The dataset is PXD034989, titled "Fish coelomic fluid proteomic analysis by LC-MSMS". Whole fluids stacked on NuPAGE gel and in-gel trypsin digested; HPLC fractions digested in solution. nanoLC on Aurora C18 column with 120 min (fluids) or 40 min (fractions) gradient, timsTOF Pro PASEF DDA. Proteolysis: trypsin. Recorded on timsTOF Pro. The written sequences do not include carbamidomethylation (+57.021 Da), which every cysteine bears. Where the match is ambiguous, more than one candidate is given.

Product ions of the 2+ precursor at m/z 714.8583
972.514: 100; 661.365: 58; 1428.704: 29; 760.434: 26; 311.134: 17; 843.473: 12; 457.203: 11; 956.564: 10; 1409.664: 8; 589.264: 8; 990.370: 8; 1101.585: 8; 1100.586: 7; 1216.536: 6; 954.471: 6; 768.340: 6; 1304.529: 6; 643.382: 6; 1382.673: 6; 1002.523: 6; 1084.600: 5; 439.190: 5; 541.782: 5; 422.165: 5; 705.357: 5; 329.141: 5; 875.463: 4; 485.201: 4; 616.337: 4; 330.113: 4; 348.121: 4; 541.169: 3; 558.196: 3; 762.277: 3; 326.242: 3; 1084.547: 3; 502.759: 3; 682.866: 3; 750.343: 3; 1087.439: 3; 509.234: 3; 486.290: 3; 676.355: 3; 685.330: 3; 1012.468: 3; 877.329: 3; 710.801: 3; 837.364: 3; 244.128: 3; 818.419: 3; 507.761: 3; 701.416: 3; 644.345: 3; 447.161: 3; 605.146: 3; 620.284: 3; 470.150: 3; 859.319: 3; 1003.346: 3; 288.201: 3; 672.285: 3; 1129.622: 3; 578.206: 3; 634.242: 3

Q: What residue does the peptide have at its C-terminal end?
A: R, arginine.

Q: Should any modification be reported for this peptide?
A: No, nothing to report.

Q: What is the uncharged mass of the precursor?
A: Neutral mass: 1427.702 Da; formula: (m/z − 1.00728) × 2.

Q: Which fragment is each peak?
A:
288.201	y2 +LR
661.365	y5 +PFE
760.434	y6 +V
875.463	y7 +D
972.514	y8 +P
1100.586	y9 +Q
329.141	b3 +EAQ
457.203	b4 +Q
768.340	b7 +PDV
1012.468	b9 +PF
644.345	y5-NH3
541.782	y9-H2O^2
311.134	b3-H2O
439.190	b4-H2O
750.343	b7-H2O
1428.704	p
1101.585	y9+i

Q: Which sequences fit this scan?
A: EAQQPDVPFELR
Est. probability: 99%

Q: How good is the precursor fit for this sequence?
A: m/z (calc) = 714.8595; error = -1.7 ppm.

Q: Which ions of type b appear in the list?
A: b3, b4, b7 and b9.